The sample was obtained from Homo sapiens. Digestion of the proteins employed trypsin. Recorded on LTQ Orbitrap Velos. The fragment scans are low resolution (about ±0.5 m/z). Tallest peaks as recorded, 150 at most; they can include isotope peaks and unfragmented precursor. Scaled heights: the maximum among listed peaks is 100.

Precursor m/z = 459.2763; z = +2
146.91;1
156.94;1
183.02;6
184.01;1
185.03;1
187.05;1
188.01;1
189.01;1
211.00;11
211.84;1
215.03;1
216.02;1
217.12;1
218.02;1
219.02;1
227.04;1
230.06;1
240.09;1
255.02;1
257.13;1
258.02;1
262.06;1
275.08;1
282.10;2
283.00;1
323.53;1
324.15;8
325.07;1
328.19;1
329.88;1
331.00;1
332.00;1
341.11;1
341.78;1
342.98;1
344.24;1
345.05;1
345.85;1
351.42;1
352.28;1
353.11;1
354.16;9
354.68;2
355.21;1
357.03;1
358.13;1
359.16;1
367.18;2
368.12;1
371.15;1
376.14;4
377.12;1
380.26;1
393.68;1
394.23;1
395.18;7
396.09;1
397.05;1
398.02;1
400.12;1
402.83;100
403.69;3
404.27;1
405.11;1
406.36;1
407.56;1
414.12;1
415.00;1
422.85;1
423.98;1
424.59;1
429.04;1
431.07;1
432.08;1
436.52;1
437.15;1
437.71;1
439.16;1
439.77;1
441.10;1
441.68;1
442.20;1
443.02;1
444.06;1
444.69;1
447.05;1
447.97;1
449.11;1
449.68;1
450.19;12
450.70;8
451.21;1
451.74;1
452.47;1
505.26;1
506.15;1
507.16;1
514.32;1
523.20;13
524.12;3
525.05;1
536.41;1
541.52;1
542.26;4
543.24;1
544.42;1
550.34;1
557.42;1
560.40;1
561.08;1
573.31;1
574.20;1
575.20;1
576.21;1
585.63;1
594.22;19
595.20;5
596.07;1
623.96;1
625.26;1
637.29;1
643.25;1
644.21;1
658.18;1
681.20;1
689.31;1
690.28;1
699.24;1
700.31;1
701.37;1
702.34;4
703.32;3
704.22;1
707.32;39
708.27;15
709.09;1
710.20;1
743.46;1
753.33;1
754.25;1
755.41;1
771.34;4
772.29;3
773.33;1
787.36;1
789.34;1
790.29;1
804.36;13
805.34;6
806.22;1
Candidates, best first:
#1 LPLAFTQK | 0.99
Modifications: none; Formula: C44H72N10O11; Calculated mass: 916.5382 Da; Mass error: -0.2 ppm; Bonds covered: 6 of 7; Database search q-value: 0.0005; Cleavage: one end was not made by the enzyme; Stretches of unproven order: T6-Q7
Peaks accounted for: 183.02 = a2, 211.00 = b2, 324.15 = b3, 354.16 = y6++, 367.18 = a4, 376.14 = y3, 377.12 = y3 isotope, 395.18 = b4, 396.09 = b4 isotope, 402.83 = y7++, 450.19 = parent-H2O++, 523.20 = y4, 524.12 = y4 isotope, 542.26 = b5, 543.24 = b5 isotope, 594.22 = y5, 595.20 = y5 isotope, 707.32 = y6, 708.27 = y6 isotope, 771.34 = b7, 804.36 = y7, 805.34 = y7 isotope